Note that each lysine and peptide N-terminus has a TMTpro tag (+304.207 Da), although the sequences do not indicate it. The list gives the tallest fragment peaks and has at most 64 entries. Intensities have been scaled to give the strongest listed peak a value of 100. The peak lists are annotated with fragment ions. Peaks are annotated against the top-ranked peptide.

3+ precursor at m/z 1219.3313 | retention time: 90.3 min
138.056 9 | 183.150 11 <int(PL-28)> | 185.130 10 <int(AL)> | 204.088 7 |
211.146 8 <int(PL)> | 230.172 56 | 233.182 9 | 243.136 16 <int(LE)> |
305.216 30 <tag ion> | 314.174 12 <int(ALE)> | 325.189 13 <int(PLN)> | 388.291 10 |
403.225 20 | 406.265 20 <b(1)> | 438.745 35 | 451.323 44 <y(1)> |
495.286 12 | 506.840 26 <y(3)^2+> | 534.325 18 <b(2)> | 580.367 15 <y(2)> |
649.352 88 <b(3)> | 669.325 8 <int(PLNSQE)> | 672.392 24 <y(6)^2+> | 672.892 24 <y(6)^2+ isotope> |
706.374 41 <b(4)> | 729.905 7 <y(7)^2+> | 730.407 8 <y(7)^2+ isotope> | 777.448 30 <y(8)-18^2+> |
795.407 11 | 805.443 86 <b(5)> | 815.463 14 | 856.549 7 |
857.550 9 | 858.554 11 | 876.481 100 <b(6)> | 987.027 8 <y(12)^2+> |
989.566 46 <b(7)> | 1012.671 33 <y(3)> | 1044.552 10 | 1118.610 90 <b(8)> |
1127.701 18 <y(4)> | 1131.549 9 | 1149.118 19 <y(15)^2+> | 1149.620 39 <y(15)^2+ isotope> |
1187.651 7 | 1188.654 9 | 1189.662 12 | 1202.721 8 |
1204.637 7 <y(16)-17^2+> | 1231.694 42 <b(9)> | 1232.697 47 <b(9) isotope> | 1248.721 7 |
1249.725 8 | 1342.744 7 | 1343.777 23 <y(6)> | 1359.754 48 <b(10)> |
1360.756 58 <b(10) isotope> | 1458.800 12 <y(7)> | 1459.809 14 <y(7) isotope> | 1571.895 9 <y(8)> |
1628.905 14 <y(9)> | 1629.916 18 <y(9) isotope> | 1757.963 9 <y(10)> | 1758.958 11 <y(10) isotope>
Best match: TQDGVALEIQPLNSQEGLDSEDKEK
Confidence in the match: 99%
Calculated mass: 3654.9410 Da; Error: +8.5 ppm; Intensity explained: 81%; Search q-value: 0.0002; Species: Mus musculus; Measured neutral mass: 3654.972 Da

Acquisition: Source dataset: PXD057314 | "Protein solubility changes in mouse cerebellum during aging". Taxon: Mus musculus. The study examines how protein solubility in mouse cerebellum changes with age, profiling soluble and insoluble (insolubilome) tissue fractions. Samples were pooled in one 18-plex TMT set, and each run is one basic pH reverse phase fraction of that pooled mix. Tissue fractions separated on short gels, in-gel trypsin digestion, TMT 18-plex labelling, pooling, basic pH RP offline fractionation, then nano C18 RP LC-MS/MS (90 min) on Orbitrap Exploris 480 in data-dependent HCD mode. Sample details: run type: fraction series; material: cerebellum; fraction: 54. enzyme=trypsin. Setup: Orbitrap Exploris 480, HCD.